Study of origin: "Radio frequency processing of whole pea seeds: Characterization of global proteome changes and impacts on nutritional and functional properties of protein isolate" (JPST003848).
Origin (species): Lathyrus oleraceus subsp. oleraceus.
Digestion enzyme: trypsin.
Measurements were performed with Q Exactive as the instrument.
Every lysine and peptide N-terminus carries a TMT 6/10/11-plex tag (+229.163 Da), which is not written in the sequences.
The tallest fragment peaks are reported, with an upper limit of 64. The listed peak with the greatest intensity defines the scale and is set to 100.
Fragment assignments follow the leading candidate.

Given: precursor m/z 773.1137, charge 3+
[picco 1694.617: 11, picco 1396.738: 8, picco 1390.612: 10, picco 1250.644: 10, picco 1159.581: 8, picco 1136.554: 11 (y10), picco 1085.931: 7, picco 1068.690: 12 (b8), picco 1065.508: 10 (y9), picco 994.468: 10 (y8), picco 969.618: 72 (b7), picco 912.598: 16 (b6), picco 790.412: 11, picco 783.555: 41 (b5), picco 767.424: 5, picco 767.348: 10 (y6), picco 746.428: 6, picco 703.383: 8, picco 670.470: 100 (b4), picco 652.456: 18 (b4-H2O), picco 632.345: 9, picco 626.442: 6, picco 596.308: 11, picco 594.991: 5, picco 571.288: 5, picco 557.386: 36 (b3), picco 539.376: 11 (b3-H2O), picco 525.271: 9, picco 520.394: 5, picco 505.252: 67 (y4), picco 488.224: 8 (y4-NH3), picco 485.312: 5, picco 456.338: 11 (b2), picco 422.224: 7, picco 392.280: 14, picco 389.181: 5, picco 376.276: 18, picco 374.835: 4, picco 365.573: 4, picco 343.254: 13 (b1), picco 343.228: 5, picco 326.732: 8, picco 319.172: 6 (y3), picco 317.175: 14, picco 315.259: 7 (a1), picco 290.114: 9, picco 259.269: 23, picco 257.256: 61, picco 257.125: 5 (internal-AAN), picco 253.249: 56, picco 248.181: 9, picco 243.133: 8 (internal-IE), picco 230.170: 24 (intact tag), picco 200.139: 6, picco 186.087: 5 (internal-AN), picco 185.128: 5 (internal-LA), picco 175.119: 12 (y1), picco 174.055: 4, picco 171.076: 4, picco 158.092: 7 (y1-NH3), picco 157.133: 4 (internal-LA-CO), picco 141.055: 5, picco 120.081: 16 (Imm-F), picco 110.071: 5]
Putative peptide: LLTLIEGVLAANIFDWGSR
How sure: 99%
Theoretical neutral mass: 2316.3045 Da
Precursor error: +6.4 ppm
Protein: Pantothenate kinase 2 (KIW84_053366, A0A9D4WQ95)
Protein positions: 667-685
Protein's organism: Pisum sativum